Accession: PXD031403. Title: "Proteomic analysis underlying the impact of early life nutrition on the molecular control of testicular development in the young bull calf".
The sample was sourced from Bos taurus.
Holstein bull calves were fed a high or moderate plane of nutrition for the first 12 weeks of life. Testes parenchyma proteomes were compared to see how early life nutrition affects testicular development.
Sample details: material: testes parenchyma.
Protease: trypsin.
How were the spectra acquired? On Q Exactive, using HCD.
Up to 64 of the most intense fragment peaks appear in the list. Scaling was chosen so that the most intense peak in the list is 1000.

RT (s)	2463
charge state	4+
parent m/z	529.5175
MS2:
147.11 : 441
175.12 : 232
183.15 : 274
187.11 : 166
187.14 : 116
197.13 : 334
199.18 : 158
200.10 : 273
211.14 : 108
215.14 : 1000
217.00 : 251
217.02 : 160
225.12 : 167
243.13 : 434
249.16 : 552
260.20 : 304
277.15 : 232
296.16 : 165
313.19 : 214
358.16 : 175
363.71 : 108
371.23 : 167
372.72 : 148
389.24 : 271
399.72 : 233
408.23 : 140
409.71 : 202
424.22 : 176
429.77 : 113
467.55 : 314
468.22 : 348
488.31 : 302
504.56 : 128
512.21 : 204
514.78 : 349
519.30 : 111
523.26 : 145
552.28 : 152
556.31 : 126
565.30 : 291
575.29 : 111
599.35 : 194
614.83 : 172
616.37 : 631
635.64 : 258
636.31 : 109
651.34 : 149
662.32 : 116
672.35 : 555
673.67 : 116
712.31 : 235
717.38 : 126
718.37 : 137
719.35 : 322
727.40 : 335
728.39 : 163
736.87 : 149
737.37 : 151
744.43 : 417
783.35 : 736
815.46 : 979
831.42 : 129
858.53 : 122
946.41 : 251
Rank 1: AAQQAASSSGQGQQAQTPTGLK
Certainty: low, 60%
Runners-up: none found
Measured neutral mass: 2114.041 Da
Ions assigned: {"147.11": "y1", "249.16": "y5-H2O++", "260.20": "y2", "363.71": "y7-H2O++", "372.72": "y7++", "399.72": "y8-NH3++", "408.23": "y8++", "523.26": "b6-H2O", "599.35": "y6-NH3", "616.37": "y6", "727.40": "y7-NH3", "744.43": "y7", "815.46": "y8"}